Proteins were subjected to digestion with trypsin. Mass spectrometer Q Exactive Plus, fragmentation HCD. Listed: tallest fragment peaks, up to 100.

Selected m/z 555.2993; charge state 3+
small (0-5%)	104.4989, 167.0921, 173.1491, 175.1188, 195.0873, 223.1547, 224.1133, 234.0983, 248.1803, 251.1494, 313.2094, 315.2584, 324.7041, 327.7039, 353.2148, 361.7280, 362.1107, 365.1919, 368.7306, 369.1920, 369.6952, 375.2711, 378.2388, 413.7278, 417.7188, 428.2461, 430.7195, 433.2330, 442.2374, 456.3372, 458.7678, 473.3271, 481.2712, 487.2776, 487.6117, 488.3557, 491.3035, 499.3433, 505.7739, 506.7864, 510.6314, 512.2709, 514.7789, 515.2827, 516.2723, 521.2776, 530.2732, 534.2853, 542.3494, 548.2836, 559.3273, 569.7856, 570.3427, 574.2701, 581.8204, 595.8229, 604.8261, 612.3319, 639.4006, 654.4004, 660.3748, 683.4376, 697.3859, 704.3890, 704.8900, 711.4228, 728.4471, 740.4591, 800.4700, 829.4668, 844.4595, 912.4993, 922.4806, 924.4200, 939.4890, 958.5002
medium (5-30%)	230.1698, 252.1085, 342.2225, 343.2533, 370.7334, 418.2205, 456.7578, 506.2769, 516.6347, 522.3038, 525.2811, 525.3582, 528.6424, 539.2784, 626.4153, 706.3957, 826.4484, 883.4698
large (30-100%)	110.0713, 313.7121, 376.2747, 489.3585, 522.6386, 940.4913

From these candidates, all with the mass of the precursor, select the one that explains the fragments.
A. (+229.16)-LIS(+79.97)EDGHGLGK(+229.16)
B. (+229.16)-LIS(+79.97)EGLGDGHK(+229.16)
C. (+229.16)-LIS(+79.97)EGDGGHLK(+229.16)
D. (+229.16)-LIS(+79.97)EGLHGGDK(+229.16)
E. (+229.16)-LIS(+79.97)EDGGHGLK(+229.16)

C, which is (+229.16)-LIS(+79.97)EGDGGHLK(+229.16).

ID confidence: 0.99
Interpreted peaks:
110.0713,immonium H
167.0921,internal-GH-CO
195.0873,internal-GH
223.1547,internal-HL-CO
230.1698,intact tag
251.1494,internal-HL
252.1085,internal-GGH
313.7121,y3++
315.2584,a1
342.2225,y4++
343.2533,b1
365.1919,internal-GGHL
370.7334,y5++
376.2747,y1
428.2461,y6++
456.3372,b2
456.7578,y7++
489.3585,y2
512.2709,y8-H2O++
521.2776,y8++
522.6386,p-H3PO4+++
525.3582,b3-H3PO4
539.2784,b9-H3PO4++
595.8229,b10-H3PO4++
612.3319,y10-H3PO4++
626.4153,y3
654.4004,b4-H3PO4
683.4376,y4
711.4228,b5-H3PO4
740.4591,y5
826.4484,b6-H3PO4
883.4698,b7-H3PO4
912.4993,y7
924.4200,b6
940.4913,b8-H3PO4